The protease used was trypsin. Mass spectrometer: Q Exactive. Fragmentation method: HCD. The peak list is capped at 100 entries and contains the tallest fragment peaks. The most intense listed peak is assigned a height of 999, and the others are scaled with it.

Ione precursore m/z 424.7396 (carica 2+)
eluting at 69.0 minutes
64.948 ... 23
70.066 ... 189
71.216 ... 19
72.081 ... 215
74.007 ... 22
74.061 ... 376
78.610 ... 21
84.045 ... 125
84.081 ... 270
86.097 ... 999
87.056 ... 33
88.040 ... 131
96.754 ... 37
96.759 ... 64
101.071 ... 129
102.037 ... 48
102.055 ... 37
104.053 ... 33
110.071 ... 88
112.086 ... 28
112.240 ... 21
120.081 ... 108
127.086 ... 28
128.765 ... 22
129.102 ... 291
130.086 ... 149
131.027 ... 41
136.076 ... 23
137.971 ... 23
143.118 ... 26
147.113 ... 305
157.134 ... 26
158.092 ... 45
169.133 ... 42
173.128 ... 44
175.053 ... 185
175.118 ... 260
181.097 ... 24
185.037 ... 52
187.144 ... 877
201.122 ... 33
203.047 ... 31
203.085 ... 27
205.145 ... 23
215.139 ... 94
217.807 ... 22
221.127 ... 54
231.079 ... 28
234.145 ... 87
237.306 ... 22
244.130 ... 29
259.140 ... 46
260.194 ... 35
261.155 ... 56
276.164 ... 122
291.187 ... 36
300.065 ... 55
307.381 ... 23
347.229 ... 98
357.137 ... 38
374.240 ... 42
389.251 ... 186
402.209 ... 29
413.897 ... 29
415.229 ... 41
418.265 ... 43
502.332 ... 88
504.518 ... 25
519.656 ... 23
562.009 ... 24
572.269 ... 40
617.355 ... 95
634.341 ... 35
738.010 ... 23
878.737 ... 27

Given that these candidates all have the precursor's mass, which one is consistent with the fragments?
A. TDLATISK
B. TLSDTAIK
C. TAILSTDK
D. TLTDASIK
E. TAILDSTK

It is D, TLTDASIK. A count of matched b and y ions gives 3 for A, 4 for B, 1 for C, 6 for D and 1 for E.

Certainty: 0.98
Fragment matches: y1 +K (147.113), y2 +I (260.194), y3 +S (347.229), y4 +A (418.265), y6 +TD (634.341), b2 +TL (215.139), y1-H2O (129.102), y1-NH3 (130.086), y4-NH3²⁺ (201.122), a1 (74.061), a2 (187.144), imm K-NH3 (84.081), imm L/I (86.097), imm D (88.040)